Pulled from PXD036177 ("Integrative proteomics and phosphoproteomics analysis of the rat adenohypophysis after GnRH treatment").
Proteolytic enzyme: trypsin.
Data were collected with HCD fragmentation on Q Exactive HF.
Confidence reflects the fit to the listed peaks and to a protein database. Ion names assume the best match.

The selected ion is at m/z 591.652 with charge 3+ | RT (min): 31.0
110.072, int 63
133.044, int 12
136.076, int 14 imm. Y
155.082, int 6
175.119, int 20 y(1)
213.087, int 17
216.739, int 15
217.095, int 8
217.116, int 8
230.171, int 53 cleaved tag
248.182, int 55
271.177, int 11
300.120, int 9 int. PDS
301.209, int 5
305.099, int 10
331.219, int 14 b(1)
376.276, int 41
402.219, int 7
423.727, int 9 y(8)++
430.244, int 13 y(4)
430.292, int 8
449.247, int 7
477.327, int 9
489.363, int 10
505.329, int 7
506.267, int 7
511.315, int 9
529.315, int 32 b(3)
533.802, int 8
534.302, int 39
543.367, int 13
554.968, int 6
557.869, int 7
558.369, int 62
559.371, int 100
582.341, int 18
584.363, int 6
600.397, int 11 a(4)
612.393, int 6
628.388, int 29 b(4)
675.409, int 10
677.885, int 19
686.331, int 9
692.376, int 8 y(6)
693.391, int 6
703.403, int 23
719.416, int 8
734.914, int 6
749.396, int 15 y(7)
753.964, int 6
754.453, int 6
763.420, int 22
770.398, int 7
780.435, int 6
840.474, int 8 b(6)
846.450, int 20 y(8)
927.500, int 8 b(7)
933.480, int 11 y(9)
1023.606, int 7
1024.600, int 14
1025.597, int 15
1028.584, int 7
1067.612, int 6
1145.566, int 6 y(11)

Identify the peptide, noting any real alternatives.
(tmt)-TPTVPDSPGYVGPTR [firm]

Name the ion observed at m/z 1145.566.
m/z 1145.566 corresponds to y(11), i.e. the last 11 residues (PDSPGYVGPTR), charge 1+.